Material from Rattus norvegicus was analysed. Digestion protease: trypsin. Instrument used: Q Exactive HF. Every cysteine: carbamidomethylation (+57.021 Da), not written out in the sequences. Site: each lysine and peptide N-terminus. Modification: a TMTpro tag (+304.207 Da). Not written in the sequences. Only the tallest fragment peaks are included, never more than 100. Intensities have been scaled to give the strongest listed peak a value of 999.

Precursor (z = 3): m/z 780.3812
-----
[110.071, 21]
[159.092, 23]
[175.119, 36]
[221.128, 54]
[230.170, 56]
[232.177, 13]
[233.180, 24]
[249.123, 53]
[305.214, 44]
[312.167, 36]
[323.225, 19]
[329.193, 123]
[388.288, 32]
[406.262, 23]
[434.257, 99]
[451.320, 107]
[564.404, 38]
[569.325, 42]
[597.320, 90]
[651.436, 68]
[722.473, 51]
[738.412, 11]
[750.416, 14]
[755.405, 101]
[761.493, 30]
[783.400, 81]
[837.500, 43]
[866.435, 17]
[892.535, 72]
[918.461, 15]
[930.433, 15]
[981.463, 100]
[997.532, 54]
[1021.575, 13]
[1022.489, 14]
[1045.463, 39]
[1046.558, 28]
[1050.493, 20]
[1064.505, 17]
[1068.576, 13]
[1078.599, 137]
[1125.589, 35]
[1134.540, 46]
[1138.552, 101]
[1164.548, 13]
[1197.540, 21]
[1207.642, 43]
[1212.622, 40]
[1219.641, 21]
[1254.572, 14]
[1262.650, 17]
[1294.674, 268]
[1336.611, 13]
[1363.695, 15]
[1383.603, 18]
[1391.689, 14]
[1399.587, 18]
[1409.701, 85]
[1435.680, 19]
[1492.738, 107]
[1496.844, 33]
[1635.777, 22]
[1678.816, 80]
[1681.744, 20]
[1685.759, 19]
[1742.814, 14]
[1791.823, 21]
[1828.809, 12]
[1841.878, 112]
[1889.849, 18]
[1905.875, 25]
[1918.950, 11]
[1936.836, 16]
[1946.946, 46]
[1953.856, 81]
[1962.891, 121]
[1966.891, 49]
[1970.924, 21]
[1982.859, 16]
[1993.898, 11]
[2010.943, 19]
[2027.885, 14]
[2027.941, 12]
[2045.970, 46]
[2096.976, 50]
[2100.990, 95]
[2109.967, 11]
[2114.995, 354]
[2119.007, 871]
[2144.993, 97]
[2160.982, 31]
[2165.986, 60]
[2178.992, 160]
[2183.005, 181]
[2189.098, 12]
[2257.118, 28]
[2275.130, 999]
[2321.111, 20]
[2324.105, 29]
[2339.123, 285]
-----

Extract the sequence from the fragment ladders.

Precursor m/z 780.3812, charge 3+, neutral mass 2338.122 Da.

y ions in order from the C-terminus, measured from water plus a proton (19.018):
y1 175.119: +156.101 = R
y3 329.193: +154.074 = a gap, perhaps G + P
y4 761.493: +432.300 = K(+304.21)
y5 892.535: +131.042 = M
y6 1021.575: +129.040 = E
y7 1078.599: +57.024 = G
y8 1207.642: +129.043 = E
y9 1294.674: +87.032 = S
y10 1409.701: +115.027 = D
y12 1742.814: +333.113 = a gap, perhaps M(+15.99) + W
y13 1905.875: +163.061 = Y
The gap from the last y ion to the whole peptide (MH+) is 433.25, which corresponds to E with the terminal +304.21

b series | from N-terminus | start H+ (1.007):
b1 434.257: +433.250 = E with the terminal +304.21
b2 597.320: +163.063 = Y
b3 783.400: +186.080 = W
b4 930.433: +147.033 = M(+15.99)
b5 1045.463: +115.030 = D
b 2010.943: +965.480 = an open gap
Step from the final b ion to the whole peptide (MH+ - H2O): 310.18 = an open gap

These steps get as far as EYWM[+15.9949]DSEGEMK[154.074]R, leaving the gaps open.

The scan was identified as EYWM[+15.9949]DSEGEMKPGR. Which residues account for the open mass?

- PG: calculated 154.074, observed 154.074
The peptide's calculated mass is 2338.122 Da.

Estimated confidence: 99%
Labelled peaks: 159.092: immonium W | 175.119: y1 | 305.214: tag ion | 312.167: y3-NH3 | 329.193: y3 | 406.262: a1 | 434.257: b1 | 569.325: a2 | 597.320: b2 | 750.416: int(GEMK) | 755.405: a3 | 761.493: y4 | 783.400: b3 | 866.435: b4-CH4SO | 892.535: y5 | 930.433: b4 | 981.463: b5-CH4SO | 1021.575: y6 | 1045.463: b5 | 1078.599: y7 | 1197.540: b7-CH4SO | 1207.642: y8 | 1294.674: y9 | 1383.603: b9-CH4SO | 1391.689: y10-H2O | 1409.701: y10 | 1492.738: y11-CH4SO | 1678.816: y12-CH4SO | 1742.814: y12 | 1841.878: y13-CH4SO | 1905.875: y13 | 1946.946: b11-CH4SO | 2010.943: b11 | 2339.123: precursor